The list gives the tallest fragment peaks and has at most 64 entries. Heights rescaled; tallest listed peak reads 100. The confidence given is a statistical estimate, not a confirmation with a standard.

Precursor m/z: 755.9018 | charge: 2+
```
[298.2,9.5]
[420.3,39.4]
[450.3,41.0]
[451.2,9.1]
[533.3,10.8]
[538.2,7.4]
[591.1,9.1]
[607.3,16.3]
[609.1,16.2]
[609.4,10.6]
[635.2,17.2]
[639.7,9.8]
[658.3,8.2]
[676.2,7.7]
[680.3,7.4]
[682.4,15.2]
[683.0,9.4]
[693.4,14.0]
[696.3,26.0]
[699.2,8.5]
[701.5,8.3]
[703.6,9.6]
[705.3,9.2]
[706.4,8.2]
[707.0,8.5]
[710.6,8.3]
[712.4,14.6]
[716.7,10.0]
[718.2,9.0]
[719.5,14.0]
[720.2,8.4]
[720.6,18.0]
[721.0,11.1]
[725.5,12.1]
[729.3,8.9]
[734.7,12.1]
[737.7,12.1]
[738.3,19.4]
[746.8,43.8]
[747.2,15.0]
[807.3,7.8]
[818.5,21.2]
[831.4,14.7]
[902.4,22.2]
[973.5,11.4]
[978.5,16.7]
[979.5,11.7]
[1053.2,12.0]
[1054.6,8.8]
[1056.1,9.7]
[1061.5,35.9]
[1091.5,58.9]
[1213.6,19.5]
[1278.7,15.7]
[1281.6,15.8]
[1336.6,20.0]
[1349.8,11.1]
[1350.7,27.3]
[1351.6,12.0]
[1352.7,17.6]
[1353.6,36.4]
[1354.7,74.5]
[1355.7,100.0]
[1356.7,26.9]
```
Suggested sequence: (tmtpro)-DIWVNEGFAR, probability 99%
Precursor mass error: -0.7 ppm | Intensity explained: 30% | Bond coverage: 6 of 9 | Precursor neutral mass: 1509.789 Da | Order not shown by the fragments: N5-E6, G7-A9
Peak labels:
mz,ion
420.3,b1
450.3,y4
451.2,y4 13C
533.3,b2
676.2,y6-NH3
693.4,y6
701.5,b3-H2O
719.5,b3
746.8,precursor-H2O^2+
818.5,b4
978.5,y8
979.5,y8 13C
1061.5,b6
1091.5,y9
1336.6,b9

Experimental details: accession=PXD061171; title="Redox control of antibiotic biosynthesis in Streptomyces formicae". Species: Streptomyces formicae. Recorded for this sample: material: whole-cell biomass; medium: SFM agar; time: 5 days growth. Digestion protease: trypsin. Spectra from Orbitrap Eclipse, fragmentation method CID. Expect fragment mass errors of up to 0.5 m/z.